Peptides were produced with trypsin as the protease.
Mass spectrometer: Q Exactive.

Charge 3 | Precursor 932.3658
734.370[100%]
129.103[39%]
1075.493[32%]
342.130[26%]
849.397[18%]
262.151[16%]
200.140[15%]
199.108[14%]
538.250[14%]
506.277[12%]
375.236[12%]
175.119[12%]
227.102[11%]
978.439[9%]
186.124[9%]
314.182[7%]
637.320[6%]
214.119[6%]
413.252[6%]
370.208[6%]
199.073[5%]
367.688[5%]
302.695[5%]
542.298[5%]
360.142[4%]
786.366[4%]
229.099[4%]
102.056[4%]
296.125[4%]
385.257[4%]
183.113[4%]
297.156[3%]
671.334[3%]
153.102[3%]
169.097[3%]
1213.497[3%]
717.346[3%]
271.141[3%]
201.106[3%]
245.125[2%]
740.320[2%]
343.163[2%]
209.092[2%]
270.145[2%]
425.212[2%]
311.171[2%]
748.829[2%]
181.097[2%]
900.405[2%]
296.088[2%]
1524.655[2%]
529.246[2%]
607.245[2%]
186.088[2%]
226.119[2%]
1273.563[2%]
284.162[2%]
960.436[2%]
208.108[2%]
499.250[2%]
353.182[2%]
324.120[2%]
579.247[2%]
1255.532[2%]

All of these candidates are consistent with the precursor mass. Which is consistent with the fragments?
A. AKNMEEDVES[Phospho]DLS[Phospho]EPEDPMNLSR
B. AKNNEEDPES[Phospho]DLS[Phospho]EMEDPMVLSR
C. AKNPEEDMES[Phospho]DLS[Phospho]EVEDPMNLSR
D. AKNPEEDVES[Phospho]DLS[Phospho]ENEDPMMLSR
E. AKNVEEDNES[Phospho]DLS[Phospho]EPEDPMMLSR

Best fit: E

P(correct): 0.99
Annotation:
734.370,y6
1075.493,y9
342.130,int(PED)
849.397,y7
262.151,y2
200.140,b2
199.108,int(EP-CO)
538.250,y9++
506.277,y4
375.236,y3
175.119,y1
227.102,int(EP)
978.439,y8
186.124,int(NV-CO)
314.182,b3
637.320,y5
214.119,int(NV)
413.252,b4
367.688,y6++
542.298,b5
360.142,int(PMM)
786.366,b7
229.099,int(PM)
102.056,imm(E)
385.257,a4
183.113,b2-NH3
297.156,b3-NH3
671.334,b6
1213.497,b11-H3PO4
717.346,y6-NH3
201.106,int(PM-CO)
245.125,y2-NH3
343.163,int(NVE)
209.092,int(EP-H2O)
900.405,b8
529.246,y9-H2O++
1273.563,y11-H3PO4
960.436,y8-H2O
324.120,int(PED-H2O)